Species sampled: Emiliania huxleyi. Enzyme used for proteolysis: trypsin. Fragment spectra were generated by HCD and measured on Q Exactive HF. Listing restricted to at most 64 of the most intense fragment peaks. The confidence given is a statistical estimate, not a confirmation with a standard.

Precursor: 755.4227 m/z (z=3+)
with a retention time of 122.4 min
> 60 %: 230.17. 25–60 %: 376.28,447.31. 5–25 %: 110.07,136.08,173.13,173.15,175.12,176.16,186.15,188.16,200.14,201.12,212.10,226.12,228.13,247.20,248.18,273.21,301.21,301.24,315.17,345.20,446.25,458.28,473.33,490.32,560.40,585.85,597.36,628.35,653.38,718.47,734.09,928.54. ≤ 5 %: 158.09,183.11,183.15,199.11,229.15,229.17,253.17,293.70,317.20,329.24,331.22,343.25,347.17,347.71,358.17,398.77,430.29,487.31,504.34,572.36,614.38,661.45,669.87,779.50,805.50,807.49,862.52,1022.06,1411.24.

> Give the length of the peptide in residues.
A total of 18 residues.

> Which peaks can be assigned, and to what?
376.28 y1+, 447.31 y2+, 560.40 y3+, 661.45 y4+, 718.47 y5+, 805.50 y6+, 862.52 y7+, 345.20 b1+, 458.28 b2+, 614.38 b3+, 628.35 b10++, 597.36 b3-NH3+, 347.71 b4-NH3++, 807.49 b5-NH3+, 317.20 a1+, 430.29 a2+, 734.09 precursor-CH4SO+++, 212.10 int PGG, 136.08 Imm-Y, 230.17 cleaved tag

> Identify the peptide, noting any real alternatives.
1. [TMT6plex]-DLRPLPGGYGM[Oxidation]GSGTLAK[TMT6plex] (99%)

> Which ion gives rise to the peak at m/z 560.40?
Peak at m/z 560.40, assigned y3+: the last 3 residues (LAK), charge 1+.

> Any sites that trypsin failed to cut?
None.

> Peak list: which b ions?
b1, b2, b3 and b10.

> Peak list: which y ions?
y1, y2, y3, y4, y5, y6 and y7.